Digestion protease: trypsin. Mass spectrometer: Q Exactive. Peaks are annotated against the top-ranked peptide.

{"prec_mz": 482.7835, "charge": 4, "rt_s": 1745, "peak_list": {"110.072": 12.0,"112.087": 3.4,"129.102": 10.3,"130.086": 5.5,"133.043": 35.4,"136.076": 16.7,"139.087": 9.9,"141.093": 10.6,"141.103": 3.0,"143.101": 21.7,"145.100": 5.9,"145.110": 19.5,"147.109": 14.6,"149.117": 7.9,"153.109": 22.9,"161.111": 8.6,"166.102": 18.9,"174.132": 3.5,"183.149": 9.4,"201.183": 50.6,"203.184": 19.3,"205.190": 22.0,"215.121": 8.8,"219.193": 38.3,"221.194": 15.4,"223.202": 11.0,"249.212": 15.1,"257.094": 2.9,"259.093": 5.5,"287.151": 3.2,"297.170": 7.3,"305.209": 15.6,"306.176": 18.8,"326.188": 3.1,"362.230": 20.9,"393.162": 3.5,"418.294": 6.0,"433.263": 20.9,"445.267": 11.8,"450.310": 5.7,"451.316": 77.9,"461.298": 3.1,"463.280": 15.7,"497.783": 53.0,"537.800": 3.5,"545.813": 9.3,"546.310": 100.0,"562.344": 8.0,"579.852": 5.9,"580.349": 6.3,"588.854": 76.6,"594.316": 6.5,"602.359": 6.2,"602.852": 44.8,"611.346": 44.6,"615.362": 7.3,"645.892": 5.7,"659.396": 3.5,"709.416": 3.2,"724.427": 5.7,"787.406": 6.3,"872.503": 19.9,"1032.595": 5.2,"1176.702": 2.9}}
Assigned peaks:
451.316  y1 +K[iTRAQ8plex]
611.346  y2 +C[Carbamidomethyl]
306.176  y2²⁺
724.427  y3 +I
362.230  b1 +[iTRAQ8plex]-G
463.280  b2 +T
562.344  b3 +V
709.416  b4 +F
433.263  b5²⁺ +R
497.783  b6²⁺ +E
546.310  b7²⁺ +P
602.852  b8²⁺ +I
659.396  b9²⁺ +I
594.316  y2-NH3
445.267  b2-H2O
537.800  b7-NH3²⁺
112.087  Imm-R-NH3
133.043  Imm-C(cam)
305.209  tag ion
Candidate peptides:
* [iTRAQ8plex]-GTVFREPIIC[Carbamidomethyl]K[iTRAQ8plex] | 99%
Modifications: an iTRAQ 8-plex tag on the N-terminus, carbamidomethylation on C10 and an iTRAQ 8-plex tag on K11 | Mass error: -6.5 ppm | Share of listed intensity explained: 46% | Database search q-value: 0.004 | Cleavage: one end was not made by the enzyme